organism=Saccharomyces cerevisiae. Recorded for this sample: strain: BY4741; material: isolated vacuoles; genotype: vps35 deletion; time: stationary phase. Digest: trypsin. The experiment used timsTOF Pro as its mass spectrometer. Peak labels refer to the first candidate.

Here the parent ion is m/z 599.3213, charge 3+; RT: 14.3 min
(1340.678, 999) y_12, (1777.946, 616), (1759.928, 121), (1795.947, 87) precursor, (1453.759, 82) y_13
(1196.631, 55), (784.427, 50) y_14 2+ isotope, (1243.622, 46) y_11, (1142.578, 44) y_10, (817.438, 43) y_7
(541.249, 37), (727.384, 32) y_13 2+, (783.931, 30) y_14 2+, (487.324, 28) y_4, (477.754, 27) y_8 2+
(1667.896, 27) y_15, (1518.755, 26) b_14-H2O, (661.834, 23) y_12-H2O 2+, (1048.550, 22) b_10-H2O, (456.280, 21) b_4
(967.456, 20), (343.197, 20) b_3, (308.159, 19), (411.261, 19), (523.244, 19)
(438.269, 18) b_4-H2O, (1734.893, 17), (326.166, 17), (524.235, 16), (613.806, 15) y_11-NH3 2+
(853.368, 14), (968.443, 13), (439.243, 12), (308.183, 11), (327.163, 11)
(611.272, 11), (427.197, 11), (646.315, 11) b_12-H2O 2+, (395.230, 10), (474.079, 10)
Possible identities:
- QTLLPTTSHSQDINLK (high)
Molecular formula: C77H130N22O27 | Monoisotopic mass: 1794.9476 Da | Mass error: -3.1 ppm | Matched intensity: 61% | Precursor neutral mass: 1794.942 Da | Residues whose order the peaks leave open: T7-S8, S10-D12, I13-K16